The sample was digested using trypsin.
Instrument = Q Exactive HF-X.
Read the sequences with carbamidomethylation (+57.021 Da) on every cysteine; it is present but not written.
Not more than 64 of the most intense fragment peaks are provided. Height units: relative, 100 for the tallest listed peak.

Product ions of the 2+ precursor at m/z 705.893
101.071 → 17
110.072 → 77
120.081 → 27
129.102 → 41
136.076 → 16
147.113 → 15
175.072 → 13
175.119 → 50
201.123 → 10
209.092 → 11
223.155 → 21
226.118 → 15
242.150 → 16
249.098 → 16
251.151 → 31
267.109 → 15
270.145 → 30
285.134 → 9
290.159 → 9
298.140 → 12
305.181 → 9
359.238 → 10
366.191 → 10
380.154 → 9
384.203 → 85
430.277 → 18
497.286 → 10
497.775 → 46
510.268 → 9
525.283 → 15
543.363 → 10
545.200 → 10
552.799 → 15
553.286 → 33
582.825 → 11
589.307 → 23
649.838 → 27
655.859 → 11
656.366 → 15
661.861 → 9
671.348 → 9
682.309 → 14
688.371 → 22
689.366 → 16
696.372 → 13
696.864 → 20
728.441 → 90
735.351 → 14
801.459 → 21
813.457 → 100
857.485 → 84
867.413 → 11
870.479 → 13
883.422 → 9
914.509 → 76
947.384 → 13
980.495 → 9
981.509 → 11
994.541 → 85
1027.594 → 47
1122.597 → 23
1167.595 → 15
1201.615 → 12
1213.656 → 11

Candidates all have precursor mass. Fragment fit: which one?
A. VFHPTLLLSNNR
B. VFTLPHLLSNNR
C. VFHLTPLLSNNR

C = VFHLTPLLSNNR.

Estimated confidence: 0.99
What each peak is:
110.07,immonium H
120.08,immonium F
175.12,y1
366.19,b3-H2O
384.20,b3
497.29,b4
582.83,y10²⁺
656.37,y11²⁺
813.46,y7
914.51,y8
1027.59,y9